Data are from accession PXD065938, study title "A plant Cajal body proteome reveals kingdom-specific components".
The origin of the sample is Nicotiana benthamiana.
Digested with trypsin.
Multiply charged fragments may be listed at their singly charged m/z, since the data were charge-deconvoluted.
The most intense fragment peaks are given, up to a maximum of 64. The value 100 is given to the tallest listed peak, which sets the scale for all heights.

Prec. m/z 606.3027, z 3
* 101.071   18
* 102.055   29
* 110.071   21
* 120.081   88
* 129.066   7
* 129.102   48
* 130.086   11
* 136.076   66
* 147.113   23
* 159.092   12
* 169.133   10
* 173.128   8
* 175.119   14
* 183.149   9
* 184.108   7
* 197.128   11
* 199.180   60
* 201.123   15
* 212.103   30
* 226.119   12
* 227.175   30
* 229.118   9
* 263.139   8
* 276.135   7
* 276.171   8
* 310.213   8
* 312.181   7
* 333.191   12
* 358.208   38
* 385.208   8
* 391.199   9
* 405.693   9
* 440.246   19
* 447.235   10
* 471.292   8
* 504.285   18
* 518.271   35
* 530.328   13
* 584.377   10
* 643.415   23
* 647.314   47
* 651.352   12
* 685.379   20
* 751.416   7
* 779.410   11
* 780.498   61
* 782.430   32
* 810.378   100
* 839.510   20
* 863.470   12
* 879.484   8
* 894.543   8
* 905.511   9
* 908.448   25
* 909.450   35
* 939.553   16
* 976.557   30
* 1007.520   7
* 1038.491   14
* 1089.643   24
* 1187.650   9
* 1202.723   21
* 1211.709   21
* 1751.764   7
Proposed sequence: FKDIFQEVYEANWK
Certainty: almost certain, 99%
Modifications: none
Elemental formula: C87H121N19O24
Mass error: +1.7 ppm
Matched intensity: 52%
Marked peaks:
y1	147.113
y2	333.191
y3	447.235
y4	518.271
y5	647.314
y6	810.378
y6 2+	405.693
y7	909.450
y8	1038.491
b2	276.171
b3	391.199
b4	504.285
b5	651.352
b6	779.410
b7	908.448
b8	1007.520
y1-H2O	129.102
y1-NH3	130.086
a6	751.416
DI-CO internal	201.123
DI internal	229.118
VY internal	263.139
FQ internal	276.135
imm Q	101.071
imm E	102.055
imm F	120.081
imm Y	136.076
imm W	159.092